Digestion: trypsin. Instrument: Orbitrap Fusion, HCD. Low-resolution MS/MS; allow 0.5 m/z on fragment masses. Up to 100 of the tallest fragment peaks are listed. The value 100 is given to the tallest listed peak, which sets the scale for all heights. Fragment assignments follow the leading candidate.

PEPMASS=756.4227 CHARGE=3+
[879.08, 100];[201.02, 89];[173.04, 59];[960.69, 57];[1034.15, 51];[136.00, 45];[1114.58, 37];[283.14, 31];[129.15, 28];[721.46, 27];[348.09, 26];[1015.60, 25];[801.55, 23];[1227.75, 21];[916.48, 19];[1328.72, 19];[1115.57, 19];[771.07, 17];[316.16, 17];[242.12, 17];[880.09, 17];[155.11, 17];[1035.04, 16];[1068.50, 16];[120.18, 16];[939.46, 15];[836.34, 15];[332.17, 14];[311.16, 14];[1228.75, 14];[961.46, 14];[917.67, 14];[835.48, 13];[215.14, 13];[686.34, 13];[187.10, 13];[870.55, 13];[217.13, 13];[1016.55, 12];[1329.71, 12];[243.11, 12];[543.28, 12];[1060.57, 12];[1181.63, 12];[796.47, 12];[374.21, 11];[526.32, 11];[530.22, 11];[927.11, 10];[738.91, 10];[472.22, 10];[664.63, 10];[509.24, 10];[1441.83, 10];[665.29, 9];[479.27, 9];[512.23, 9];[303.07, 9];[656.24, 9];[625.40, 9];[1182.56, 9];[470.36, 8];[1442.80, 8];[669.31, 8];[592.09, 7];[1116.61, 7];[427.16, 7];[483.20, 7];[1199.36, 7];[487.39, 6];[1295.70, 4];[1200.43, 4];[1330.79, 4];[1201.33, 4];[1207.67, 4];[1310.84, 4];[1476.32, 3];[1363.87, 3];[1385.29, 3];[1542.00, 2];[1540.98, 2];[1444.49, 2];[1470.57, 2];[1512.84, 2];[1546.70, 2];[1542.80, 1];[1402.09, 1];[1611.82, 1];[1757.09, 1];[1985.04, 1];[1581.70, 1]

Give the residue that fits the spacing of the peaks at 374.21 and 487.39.
The interval measures 113.18 and matches leucine or isoleucine (L/I), residue mass 113.08.

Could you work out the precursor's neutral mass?
That works out to 2266.246 Da: (m/z − 1.00728) × 3.

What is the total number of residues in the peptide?
The peptide is 20 residues long.

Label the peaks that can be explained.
{"imm(Y)": 136.00, "a2": 173.04, "b2": 201.02, "b3": 348.09, "y3": 374.21, "b8(2+) or y4-NH3": 470.36, "a4": 483.20, "y4": 487.39, "y12(2+)": 665.29, "y13(2+)": 721.46, "y14(2+)": 771.07, "y7": 801.55, "y15(2+)": 835.48, "y16(2+)": 879.08, "y8": 916.48, "y8 M+1": 917.67, "b8": 939.46, "y17(2+)": 960.69, "y9": 1015.60, "y9 M+1": 1016.55, "y18(2+)": 1034.15, "y10": 1114.58, "y10 M+1": 1115.57, "y11": 1227.75, "y11 M+1": 1228.75, "y12-H2O": 1310.84, "y12": 1328.72, "y12 M+1": 1329.71, "y13": 1441.83, "y13 M+1": 1442.80, "y14": 1540.98, "y14 M+1": 1542.00, "y16": 1757.09}

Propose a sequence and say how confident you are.
1) AEFYSEVLTIVVDGKEIKVK (0.99)